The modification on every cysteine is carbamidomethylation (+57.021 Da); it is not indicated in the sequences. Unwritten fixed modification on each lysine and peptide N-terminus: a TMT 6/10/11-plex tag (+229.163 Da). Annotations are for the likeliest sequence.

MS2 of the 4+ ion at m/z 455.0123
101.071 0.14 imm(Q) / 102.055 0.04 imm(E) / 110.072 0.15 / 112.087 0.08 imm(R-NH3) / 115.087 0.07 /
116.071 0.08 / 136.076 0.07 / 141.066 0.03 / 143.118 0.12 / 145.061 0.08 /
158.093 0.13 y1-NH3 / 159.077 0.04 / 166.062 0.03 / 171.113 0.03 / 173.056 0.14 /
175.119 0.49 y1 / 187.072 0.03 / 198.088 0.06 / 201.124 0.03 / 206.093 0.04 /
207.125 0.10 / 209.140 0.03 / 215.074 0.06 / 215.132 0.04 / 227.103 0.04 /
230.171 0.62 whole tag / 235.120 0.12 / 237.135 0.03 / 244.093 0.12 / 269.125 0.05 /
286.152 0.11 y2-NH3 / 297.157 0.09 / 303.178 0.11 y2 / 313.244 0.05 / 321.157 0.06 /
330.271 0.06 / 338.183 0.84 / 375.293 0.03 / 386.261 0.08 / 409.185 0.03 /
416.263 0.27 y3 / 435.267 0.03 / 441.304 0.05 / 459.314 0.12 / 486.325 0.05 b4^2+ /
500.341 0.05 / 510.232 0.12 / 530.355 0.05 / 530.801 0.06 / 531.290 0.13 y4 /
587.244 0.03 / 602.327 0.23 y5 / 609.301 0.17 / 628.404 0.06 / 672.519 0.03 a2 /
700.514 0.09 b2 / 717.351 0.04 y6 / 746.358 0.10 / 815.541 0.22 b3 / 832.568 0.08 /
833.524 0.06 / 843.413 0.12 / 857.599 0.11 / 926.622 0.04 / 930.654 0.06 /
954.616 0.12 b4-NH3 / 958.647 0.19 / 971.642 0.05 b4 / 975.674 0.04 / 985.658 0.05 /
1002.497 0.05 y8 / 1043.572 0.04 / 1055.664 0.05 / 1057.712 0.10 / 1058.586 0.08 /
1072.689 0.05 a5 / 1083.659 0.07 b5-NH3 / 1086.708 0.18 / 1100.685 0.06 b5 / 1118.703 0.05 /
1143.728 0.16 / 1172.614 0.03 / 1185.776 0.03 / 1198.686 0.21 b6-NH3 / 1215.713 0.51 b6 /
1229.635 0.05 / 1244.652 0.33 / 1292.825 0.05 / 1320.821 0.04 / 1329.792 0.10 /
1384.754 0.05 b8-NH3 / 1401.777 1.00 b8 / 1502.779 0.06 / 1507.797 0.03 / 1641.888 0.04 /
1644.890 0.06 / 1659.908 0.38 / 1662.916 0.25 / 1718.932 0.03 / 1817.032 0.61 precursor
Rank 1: LKDREDADIQR (0.99)
Elemental formula: C71[13C]8H135N21[15N]2O25 | Theoretical neutral mass: 1816.0209 Da | Precursor error: -0.4 ppm | Measured neutral mass: 1816.020 Da | Stretches of unproven order: L1-K2

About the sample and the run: Sample from Homo sapiens. Conditions of this sample: strain: iPSC line with NKX2-1 GFP and SFTPC tdTomato reporters; material: iPSC-derived alveolar epithelial type 2 cells; genotype: doxycycline-inducible KRAS G12D in AAVS1; extract: whole proteome; tmt mix: doxycycline vs vehicle. Protease for the digest: trypsin. MS used: Q Exactive HF-X. Processing: isotope clusters collapsed and converted to charge 1; other peaks left as measured.